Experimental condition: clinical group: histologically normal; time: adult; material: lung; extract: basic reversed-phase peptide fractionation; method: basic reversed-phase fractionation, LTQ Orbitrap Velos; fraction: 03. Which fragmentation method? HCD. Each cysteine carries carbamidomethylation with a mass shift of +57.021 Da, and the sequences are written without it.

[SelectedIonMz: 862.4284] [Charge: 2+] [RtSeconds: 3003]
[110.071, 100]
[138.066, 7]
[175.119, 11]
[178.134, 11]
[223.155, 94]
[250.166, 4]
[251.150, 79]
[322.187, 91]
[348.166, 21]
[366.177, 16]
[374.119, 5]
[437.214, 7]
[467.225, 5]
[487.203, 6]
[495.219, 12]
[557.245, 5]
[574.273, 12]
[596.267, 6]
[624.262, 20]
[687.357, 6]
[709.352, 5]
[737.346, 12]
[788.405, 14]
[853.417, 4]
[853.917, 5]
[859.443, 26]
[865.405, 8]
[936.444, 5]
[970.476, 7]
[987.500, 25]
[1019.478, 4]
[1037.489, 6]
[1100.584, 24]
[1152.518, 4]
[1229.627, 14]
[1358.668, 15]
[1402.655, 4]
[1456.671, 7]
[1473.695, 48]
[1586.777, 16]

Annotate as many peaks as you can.
175.119 y1 | 322.187 y2 | 437.214 y3 | 574.273 y4 | 687.357 y5 | 788.405 y6 | 859.443 y7 | 987.500 y8 | 1100.584 y9 | 1229.627 y10 | 1358.668 y11 | 1473.695 y12 | 1586.777 y13 | 251.150 b2 | 366.177 b3 | 495.219 b4 | 624.262 b5 | 737.346 b6 | 865.405 b7 | 936.444 b8 | 1037.489 b9 | 1402.655 b12 | 557.245 y4-NH3 | 970.476 y8-NH3 | 1456.671 y12-NH3 | 348.166 b3-H2O | 1019.478 b9-H2O | 223.155 a2 | 467.225 a4 | 596.267 a5 | 709.352 a6 | 853.417 parent-H2O++ | 853.917 parent-NH3++ | 374.119 internal-DEE | 487.203 internal-LDEE | 110.071 imm. H

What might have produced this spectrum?
1. HLDEELQATLHDFR (confident, 99%)

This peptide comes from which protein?
Pulmonary surfactant-associated protein A1 (SFTPA1, Q8IWL2), residues 102 to 115 (not unique: other genes encoding it, 1).

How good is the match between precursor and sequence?
Taking 862.4236 as the calculated m/z, the error equals +5.6 ppm.